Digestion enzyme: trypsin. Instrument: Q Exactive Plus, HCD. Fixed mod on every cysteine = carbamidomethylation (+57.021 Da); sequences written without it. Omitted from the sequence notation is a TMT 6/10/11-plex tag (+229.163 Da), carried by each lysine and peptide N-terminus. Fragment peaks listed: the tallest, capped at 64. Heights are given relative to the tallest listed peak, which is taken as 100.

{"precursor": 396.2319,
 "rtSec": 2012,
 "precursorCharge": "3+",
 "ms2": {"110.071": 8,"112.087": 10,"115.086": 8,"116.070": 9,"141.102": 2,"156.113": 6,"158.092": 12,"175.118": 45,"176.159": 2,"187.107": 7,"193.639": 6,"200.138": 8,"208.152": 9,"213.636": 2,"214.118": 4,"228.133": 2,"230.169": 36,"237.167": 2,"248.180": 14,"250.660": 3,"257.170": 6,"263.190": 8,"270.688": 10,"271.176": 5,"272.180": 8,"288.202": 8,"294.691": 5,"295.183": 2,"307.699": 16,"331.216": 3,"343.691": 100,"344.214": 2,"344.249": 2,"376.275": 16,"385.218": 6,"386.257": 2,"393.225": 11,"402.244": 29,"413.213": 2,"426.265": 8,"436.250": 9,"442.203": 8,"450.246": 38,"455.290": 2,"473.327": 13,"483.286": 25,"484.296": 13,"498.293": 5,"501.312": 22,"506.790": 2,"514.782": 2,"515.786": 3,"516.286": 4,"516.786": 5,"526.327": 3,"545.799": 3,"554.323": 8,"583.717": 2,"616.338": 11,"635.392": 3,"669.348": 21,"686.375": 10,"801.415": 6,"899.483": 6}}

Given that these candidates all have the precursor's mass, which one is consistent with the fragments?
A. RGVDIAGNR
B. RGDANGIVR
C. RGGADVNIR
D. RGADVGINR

Choice C (RGGADVNIR). Totals of matched b and y ions: 4 for A, 4 for B, 14 for C and 6 for D.

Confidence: high, 99%
What each peak is: 112.087 R-NH3 immonium; 158.092 y1-NH3; 175.118 y1; 193.639 b1++; 200.138 int(NI-CO); 213.636 b2-NH3++; 214.118 int(VN); 228.133 int(NI); 230.169 intact tag; 250.660 b3++; 271.176 y2-NH3; 288.202 y2; 343.691 b5++; 385.218 y3-NH3; 393.225 b6++; 402.244 y3; 426.265 b2-NH3; 450.246 b7++; 483.286 b3-NH3; 501.312 y4; 506.790 b8++; 554.323 b4-NH3; 616.338 y5; 669.348 b5-NH3; 686.375 b5; 801.415 y8; 899.483 b7